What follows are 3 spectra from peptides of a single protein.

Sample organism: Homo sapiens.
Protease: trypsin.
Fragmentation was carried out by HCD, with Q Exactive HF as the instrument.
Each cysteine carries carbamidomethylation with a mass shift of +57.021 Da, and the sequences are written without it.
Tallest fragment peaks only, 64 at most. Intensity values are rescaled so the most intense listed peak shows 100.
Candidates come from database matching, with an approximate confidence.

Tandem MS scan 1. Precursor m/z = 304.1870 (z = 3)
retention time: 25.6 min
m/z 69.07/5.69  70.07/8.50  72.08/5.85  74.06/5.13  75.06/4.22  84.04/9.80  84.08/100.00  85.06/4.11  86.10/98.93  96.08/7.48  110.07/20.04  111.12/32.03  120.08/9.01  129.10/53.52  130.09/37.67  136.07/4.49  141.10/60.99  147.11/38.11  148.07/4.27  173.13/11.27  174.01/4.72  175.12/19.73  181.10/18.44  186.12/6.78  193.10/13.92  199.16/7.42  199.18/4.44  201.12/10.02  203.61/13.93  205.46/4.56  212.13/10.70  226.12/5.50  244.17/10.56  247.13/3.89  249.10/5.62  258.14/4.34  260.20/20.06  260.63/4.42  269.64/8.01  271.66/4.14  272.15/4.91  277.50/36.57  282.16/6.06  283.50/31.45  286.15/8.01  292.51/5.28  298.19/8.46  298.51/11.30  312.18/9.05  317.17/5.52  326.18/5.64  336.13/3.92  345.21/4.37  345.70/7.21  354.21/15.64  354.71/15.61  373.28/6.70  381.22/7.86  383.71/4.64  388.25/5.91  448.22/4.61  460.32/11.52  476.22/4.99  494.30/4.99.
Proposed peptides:
* GFVFSLIK: 0.95
Fragment assignments:
72.08,imm. V
74.06,y1^2+
84.08,imm. K-NH3
86.10,imm. L/I
120.08,imm. F
129.10,y1-H2O
130.09,y1-NH3
147.11,y1
260.20,y2
286.15,b3-H2O
298.19,precursor-H2O^3+
298.51,precursor-NH3^3+
373.28,y3
460.32,y4

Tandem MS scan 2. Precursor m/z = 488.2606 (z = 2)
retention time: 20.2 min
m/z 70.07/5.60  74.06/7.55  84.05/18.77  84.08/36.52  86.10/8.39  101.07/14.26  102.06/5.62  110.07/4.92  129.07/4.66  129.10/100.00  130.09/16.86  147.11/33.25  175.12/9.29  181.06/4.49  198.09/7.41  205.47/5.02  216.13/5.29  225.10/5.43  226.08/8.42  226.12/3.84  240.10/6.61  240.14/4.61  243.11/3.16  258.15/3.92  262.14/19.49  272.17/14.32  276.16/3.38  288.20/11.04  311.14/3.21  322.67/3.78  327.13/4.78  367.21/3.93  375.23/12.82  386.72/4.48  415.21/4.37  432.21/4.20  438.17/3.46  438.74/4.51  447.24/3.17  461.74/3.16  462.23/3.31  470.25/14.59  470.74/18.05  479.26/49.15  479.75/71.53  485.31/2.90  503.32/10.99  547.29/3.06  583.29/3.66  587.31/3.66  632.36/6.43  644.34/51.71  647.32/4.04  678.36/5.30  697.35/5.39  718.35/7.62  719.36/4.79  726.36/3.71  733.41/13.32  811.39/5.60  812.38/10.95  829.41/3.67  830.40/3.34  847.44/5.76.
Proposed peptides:
* QNTEKLDK: 0.99
Fragment assignments:
74.06,imm. T
84.05,imm. E-H2O
84.08,imm. K-NH3
86.10,imm. L/I
101.07,a1
102.06,imm. E
129.10,y1-H2O
130.09,y1-NH3
147.11,y1
225.10,b2-H2O
226.08,b2-NH3
240.14,int. EK-H2O
243.11,b2
258.15,int. EK
262.14,y2
327.13,b3-NH3
367.21,y6^2+
375.23,y3
415.21,b7^2+
479.26,precursor-H2O^2+
479.75,precursor-NH3^2+
485.31,y4-H2O
503.32,y4
583.29,b5-H2O
632.36,y5
697.35,b6-NH3
733.41,y6
811.39,b7-H2O
812.38,b7-NH3
829.41,b7
847.44,y7

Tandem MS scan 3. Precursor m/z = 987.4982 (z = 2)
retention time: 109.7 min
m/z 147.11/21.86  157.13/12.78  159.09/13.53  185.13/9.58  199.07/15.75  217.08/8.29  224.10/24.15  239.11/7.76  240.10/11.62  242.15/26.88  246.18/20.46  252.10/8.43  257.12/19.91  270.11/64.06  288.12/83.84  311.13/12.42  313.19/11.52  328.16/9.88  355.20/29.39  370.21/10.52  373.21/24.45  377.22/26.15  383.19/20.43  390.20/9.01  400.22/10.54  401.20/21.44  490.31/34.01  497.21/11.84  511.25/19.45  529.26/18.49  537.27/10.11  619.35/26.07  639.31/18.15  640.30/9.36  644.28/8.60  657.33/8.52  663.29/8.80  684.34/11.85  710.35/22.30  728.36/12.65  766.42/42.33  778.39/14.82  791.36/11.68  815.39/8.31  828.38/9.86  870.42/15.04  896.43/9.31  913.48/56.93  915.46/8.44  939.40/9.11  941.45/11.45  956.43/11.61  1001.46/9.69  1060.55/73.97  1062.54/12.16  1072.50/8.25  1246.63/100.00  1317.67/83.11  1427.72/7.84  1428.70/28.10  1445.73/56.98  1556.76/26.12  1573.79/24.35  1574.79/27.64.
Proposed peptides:
* ESALQQAWFFFELMVK: 0.99
Fragment assignments:
147.11,y1
157.13,int. AL-CO
159.09,imm. W
185.13,int. AL
199.07,b2-H2O
217.08,b2
242.15,int. LQ
246.18,y2
257.12,int. QQ
270.11,b3-H2O
288.12,b3
313.19,int. ALQ
328.16,int. QQA
370.21,int. LQQ
373.21,a4
377.22,y3
383.19,b4-H2O
390.20,int. FEL
400.22,int. SALQ
401.20,b4
490.31,y4
511.25,b5-H2O
529.26,b5
537.27,int. FFEL
619.35,y5
639.31,b6-H2O
710.35,b7-H2O
728.36,b7
766.42,y6
778.39,y12-H2O^2+
896.43,b8-H2O
913.48,y7
1060.55,y8
1246.63,y9
1317.67,y10
1427.72,y11-H2O
1428.70,y11-NH3
1445.73,y11
1556.76,y12-NH3
1573.79,y12
1574.79,y12 isotope

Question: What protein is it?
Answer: Dedicator of cytokinesis protein 7 (DOCK7, Q96N67).